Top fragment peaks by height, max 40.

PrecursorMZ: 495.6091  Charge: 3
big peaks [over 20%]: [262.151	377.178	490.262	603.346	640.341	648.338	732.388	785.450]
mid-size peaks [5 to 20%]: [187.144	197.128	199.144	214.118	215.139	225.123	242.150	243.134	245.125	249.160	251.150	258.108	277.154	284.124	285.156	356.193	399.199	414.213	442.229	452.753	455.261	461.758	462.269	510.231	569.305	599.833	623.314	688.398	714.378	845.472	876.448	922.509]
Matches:
#1 IQNVNAIEILDSR (prob. 99%)
Chemical formula: C63H109N19O22
Precursor mass error: +4.0 ppm
Explained intensity: 59%
Bonds covered: 10 of 12
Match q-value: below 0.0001
From protein: Enolase 1 (eno1, Q8KB35)
Protein positions: 3-15
Observed mass: 1483.805 Da
Stretches of unproven order: I1-Q2, S12-R13
Ions assigned: 262.151 [y2 +SR], 377.178 [y3 +D], 490.262 [y4 +L], 603.346 [y5 +I], 732.388 [y6 +E], 845.472 [y7 +I], 242.150 [b2 +IQ], 356.193 [b3 +N], 455.261 [b4 +V], 569.305 [b5 +N], 640.341 [b6 +A], 245.125 [y2-NH3], 714.378 [y6-H2O], 225.123 [b2-NH3], 623.314 [b6-NH3], 214.118 [int NV], 215.139 [int IE-CO], 243.134 [int IE], 285.156 [int VNA], 399.199 [int NVNA]

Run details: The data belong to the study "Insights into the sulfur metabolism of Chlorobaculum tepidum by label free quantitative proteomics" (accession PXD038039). Taxonomy: Chlorobaculum tepidum TLS. The sample: material: whole cell lysate; time: 40 hours post incubation. Enzymatic digestion was performed using trypsin. The data were collected using HCD fragmentation.